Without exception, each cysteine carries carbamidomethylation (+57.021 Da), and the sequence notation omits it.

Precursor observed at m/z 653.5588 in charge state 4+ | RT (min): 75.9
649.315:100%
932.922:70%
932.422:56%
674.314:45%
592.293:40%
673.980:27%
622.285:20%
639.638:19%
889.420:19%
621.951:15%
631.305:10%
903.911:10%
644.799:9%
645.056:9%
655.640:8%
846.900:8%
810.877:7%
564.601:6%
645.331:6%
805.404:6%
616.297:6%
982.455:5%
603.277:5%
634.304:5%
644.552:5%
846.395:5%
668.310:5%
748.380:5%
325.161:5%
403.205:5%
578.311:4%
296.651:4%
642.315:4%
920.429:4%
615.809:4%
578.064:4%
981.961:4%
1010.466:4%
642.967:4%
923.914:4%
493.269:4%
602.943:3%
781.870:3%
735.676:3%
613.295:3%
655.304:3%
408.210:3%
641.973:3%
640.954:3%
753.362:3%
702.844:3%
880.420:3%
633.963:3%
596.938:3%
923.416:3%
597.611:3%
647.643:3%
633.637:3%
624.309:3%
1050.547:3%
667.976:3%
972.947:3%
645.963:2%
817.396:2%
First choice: REFMPKPVNMSSTDAN[Deamidated]GVGPSSSSK
Assignment confidence: strong, 90%
Molecular formula: C108H175N31O40S2 | Calculated mass: 2610.2054 Da | Precursor mass error: +0.3 ppm | Intensity explained: 76% | Backbone bonds with an ion: 11 of 24 | Order taken from the database: R1-V8, N9-M10, P20-S21, S22-K25
Peak labels:
296.651  y6++
325.161  y7++
403.205  y9++
408.210  y4
493.269  b8++
564.601  b15+++
592.293  y6
602.943  b16+++
603.277  b16+++ iso1
615.809  b10++
621.951  b17+++
622.285  b17+++ iso1
631.305  y7-H2O
649.315  y7
673.980  b19+++
674.314  b19+++ iso1
702.844  b12++
748.380  y8
753.362  b13++
805.404  y9
810.877  b14++
846.395  b15++
846.900  b15++ iso1
903.911  b16++
920.429  y10
923.416  b17-H2O++
923.914  b17-NH3++
932.422  b17++
932.922  b17++ iso1
972.947  b18-H2O++
981.961  b18++
982.455  b18++ iso1
1010.466  b19++

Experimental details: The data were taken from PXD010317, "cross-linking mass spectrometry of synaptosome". Origin (species): Mus musculus. Conditions of this sample: run type: fraction series; strain: C57BL/6; material: hippocampus; extract: synaptosome fraction; treatment: DSSO cross-linking; fraction: SCX fraction 19. Peptides were produced with trypsin as the protease. Instrument: LTQ Orbitrap Elite (fragmentation by CID).